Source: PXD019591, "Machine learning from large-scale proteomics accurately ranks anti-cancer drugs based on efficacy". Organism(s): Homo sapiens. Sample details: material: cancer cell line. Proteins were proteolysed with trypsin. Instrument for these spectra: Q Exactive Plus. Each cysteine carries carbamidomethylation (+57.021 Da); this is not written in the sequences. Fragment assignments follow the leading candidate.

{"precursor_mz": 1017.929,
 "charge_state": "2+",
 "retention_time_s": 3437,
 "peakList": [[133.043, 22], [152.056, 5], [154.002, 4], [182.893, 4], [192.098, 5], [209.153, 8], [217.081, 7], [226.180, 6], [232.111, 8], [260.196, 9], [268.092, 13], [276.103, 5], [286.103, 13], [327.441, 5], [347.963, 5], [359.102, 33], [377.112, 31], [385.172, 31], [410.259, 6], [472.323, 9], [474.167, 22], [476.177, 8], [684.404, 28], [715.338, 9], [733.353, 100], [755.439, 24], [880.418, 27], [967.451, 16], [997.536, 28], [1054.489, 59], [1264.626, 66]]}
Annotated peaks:
ion	m/z
immonium C(cam)	133.043
b_2	217.081
y_2	260.196
b_3-H2O	359.102
b_3	377.112
internal PCTD	474.167
b_4	476.177
y_6-H2O	715.338
y_6	733.353
y_7	880.418
y_8	967.451
y_9	1054.489
y_11	1264.626
Call: DTCVQS(+79.97)PISSFPCTDLK (prob. 0.99)
PTMs: phosphorylation on S6
Monoisotopic mass: 2033.8475 Da
Share of listed intensity explained: 66%
From protein: Beta/gamma crystallin domain-containing protein 1 (CRYBG1, Q9Y4K1)
Order not shown by the fragments: D1-T2, Q5-S6, P7-I8, P12-D15, L16-K17